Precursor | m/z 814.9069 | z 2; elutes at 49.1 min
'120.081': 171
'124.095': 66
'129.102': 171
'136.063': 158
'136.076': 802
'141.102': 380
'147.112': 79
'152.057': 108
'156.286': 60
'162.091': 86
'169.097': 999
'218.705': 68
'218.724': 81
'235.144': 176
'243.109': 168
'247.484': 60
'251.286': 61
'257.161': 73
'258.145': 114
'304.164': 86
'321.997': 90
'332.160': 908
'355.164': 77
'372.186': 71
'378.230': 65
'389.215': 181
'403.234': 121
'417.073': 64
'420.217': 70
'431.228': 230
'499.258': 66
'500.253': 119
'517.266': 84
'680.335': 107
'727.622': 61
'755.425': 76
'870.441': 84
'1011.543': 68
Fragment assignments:
y_1+	147.11
y_3+	389.22
y_5+	680.34
b_2+	169.10
b_3+	332.16
b_4+	431.23
y_1-H2O+	129.10
y_2-H2O+	257.16
y_2-NH3+	258.15
y_3-NH3+	372.19
y_4-H2O+	499.26
a_2+	141.10
a_3+	304.16
a_4+	403.23
int. NQ	243.11
Y immonium	136.08
Suggested sequence: (+26)-AAYVLNQYYQNQK
Probability correct: 0.90
Theoretical neutral mass: 1627.7995 Da | Error: -0.1 ppm | Explained intensity: 70% | Bond coverage: 6 of 12 | Species: Planoprotostelium fungivorum

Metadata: Cleavage enzyme: trypsin. The spectra were recorded on Q Exactive HF.